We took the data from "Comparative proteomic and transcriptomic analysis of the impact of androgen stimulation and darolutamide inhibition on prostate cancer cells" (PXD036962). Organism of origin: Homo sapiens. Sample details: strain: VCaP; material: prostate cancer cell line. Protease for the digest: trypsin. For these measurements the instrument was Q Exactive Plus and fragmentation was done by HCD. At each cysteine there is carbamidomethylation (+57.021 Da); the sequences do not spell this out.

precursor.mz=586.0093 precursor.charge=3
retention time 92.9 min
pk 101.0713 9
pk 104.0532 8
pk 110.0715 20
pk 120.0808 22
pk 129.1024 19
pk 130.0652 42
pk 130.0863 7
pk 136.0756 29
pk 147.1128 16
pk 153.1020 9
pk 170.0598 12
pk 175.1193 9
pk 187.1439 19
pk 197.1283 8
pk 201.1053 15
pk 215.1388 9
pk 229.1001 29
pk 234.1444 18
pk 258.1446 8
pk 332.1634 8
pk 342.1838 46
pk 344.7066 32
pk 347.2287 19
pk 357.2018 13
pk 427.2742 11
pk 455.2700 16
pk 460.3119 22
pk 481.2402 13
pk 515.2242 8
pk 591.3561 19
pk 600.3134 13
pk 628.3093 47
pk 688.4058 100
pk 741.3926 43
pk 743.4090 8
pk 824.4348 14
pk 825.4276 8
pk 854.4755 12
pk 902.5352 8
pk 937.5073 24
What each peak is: 104.0532 is immonium M | 110.0715 is immonium H | 120.0808 is immonium F | 129.1024 is y1-H2O | 130.0863 is y1-NH3 | 147.1128 is y1 | 187.1439 is a2 | 197.1283 is b2-H2O | 201.1053 is internal PM-CO | 215.1388 is b2 | 229.1001 is internal PM | 234.1444 is y2 | 342.1838 is internal LPM | 344.7066 is y6++ | 347.2287 is y3 | 455.2700 is internal LPML | 460.3119 is y4 | 481.2402 is b4 | 515.2242 is internal TEHF | 591.3561 is y5 | 600.3134 is a5 | 628.3093 is b5 | 688.4058 is y6 | 741.3926 is b6 | 854.4755 is b7 | 902.5352 is y8 | 937.5073 is b8-H2O
ID: LTEHFIITLPMLLSK
Est. probability: 99%
Also possible: n/a
Molecular formula: C83H138N18O21S
Monoisotopic mass: 1755.0005 Da
Bonds covered: 11 of 14
From protein: Cohesin subunit SA-1 (STAG1, Q8WVM7)
Protein's organism: Homo sapiens
Observed mass: 1755.006 Da
Order not shown by the fragments: L1-T2, E3-H4, T8-L9